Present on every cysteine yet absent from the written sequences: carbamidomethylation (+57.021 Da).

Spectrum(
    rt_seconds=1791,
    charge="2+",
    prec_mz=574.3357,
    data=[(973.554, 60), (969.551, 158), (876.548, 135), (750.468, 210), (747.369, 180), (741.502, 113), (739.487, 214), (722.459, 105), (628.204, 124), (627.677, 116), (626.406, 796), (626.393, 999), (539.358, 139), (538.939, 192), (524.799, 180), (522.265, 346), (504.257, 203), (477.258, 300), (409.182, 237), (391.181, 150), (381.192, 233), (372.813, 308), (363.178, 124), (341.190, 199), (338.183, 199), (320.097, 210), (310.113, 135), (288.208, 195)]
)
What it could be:
#1 VGDHLPQLIR (0.99)
Elemental formula: C51H86N16O14 | Monoisotopic mass: 1146.6509 Da | Bonds covered: 7 of 9 | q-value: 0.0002 | Protein: Phospho-2-dehydro-3-deoxyheptonate aldolase (dhs, Q57DB6) | Position in protein: 328-337 | Protein's organism: Brucella abortus | Measured neutral mass: 1146.657 Da | Order not shown by the fragments: G2-D3, P6-Q7
Explained peaks: 288.208 (y2); 626.393 (y5); 739.487 (y6); 876.548 (y7); 524.799 (y9^2); 409.182 (b4); 522.265 (b5); 747.369 (b7); 973.554 (b9); 722.459 (y6-17); 504.257 (b5-18); 310.113 (internal GDH)

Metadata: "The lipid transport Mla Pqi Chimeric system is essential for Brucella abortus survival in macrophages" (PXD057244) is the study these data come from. Biological source: Brucella abortus. Experimental condition: material: cell lysate; extract: Strep-tag affinity pull-down of MpcA (MagStrep XT beads). The proteins underwent trypsin digestion. The peptides were measured on timsTOF Pro.